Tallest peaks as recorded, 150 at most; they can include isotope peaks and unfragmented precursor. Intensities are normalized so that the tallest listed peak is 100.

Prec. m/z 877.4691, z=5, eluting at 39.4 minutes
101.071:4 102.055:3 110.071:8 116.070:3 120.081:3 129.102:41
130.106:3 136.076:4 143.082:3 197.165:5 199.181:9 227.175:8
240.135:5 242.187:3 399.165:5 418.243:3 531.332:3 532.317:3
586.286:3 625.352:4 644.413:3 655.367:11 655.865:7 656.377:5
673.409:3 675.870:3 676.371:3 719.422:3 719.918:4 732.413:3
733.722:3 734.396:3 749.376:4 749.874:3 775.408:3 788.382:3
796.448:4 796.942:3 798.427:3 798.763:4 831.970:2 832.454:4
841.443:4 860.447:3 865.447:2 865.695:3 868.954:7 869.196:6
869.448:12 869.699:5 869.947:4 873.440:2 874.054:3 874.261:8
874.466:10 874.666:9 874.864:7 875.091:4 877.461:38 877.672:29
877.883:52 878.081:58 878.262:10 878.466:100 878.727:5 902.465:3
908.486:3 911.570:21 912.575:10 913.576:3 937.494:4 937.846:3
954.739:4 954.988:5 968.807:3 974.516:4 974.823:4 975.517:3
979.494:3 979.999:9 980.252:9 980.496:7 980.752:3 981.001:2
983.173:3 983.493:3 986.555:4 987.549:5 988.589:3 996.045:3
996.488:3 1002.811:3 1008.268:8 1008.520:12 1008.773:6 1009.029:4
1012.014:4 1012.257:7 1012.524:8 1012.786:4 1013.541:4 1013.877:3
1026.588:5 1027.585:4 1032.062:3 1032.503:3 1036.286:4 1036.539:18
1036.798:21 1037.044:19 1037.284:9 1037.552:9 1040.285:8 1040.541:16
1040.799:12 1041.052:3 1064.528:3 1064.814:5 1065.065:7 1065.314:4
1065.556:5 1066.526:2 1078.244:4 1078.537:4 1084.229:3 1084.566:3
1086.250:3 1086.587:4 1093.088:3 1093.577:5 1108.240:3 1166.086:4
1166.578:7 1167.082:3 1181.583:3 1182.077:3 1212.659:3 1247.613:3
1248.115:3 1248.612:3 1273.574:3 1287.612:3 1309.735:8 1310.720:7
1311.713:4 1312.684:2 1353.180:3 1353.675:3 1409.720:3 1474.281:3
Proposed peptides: {"KILLTGQATHADTIQAVNDAHIDNYLEKPWDPAVLLATAR": 0.90}
Modifications: none
Elemental formula: C196H312N54O60
Calculated monoisotopic mass: 4382.3023 Da
Explained intensity: 22%
Backbone bonds with an ion: 18 of 39
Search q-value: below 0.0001
Species: Akkermansia muciniphila
Observed mass: 4382.309 Da
Fragment ions: imm Q at 101.07 | imm E at 102.06 | imm H at 110.07 | imm Y at 136.08 | b2 at 242.19 | internal-PWD at 399.17 | y4 at 418.24 | y5 at 531.33 | b10(2+) at 532.32 | b12(2+) at 625.35 | y6 at 644.41 | y12(2+) at 655.37 | y12(2+) 13C at 655.87 | b13(2+) at 675.87 | b13(2+) 13C at 676.37 | y13(2+) at 719.42 | y13(2+) 13C at 719.92 | b14(2+) at 732.41 | b21(3+) at 733.72 | y14-NH3(2+) at 775.41 | b15(2+) at 796.45 | y21(3+) at 798.43 | y21(3+) 13C at 798.76 | b16(2+) at 831.97 | precursor-NH3(5+) at 874.05 | precursor-NH3(5+) 13C at 874.26 | precursor-NH3(5+) 13C2 at 874.47 | precursor-NH3(5+) 13C3 at 874.67 | y9 at 911.57 | y9 13C at 912.58 | y9 13C2 at 913.58 | b19(2+) at 996.05 | y10 at 1026.59 | y10 13C at 1027.59 | y18(2+) at 1036.54 | y18(2+) 13C at 1037.04 | y18(2+) 13C2 at 1037.55 | y19(2+) at 1093.09 | y11 at 1212.66 | y12 at 1309.74

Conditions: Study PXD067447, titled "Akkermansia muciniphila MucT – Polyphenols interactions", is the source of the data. Sample species: Akkermansia muciniphila ATCC BAA-835. Sample details: strain: MucT (ATCC BAA-835); material: cells; medium: basal medium; treatment: vehicle control; time: 21 h. Enzyme: trypsin. Tandem mass spectra were obtained on Orbitrap Exploris 480 by means of HCD fragmentation.